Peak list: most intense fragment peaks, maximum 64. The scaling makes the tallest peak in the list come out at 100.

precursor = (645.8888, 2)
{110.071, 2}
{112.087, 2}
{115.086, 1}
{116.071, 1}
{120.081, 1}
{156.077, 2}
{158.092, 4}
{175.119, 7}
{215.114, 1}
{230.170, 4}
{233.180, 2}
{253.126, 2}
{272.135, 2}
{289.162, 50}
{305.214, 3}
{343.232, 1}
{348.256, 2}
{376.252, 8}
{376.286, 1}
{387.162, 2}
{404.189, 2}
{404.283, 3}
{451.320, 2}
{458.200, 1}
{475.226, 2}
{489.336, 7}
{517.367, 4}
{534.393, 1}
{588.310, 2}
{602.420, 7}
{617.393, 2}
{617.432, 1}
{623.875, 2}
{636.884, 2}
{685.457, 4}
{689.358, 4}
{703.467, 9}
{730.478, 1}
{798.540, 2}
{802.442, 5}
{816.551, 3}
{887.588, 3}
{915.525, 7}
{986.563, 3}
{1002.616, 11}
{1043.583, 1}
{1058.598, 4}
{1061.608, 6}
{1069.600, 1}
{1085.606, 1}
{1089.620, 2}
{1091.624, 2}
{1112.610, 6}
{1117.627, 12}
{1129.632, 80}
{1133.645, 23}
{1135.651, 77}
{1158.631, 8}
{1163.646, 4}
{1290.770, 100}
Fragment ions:
ion	m/z
y(1)+ +R	175.119
y(3)+ +GG	289.162
y(4)+ +D	404.189
y(5)+ +A	475.226
y(6)+ +L	588.310
y(7)+ +T	689.358
y(8)+ +L	802.442
y(9)+ +L	915.525
b(1)+ +(tmtpro)-A	376.252
b(2)+ +L	489.336
b(3)+ +L	602.420
b(4)+ +T	703.467
b(5)+ +L	816.551
b(6)+ +A	887.588
b(7)+ +D	1002.616
y(1)-NH3+	158.092
y(2)-NH3+	215.114
y(3)-NH3+	272.135
y(4)-NH3+	387.162
y(5)-NH3+	458.200
b(4)-H2O+	685.457
b(5)-H2O+	798.540
a(1)+	348.256
p-H2O++	636.884
p+	1290.770
Imm-R-NH3	112.087
cleaved tag	305.214
Assignment: (tmtpro)-ALLTLADGGR
How sure: firm, 99%
Could also be: n/a
Modified residues: a TMTpro tag on the N-terminus
Monoisotopic mass: 1289.7628 Da
Error: +0.2 ppm
Matched intensity: 49%
Backbone bonds with an ion: 8 of 9
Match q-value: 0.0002
Order not fixed by the main ion series: none

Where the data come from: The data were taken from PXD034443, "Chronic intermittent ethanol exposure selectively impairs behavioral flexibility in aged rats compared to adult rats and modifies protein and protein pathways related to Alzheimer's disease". The sample was prepared from Rattus norvegicus. The sample: material: hippocampus; time: young adult (8 weeks old at start); tmt mix: ethanol gavage and water gavage rats; fraction: 12. Proteins were proteolysed with trypsin. Data were collected on Q Exactive HF.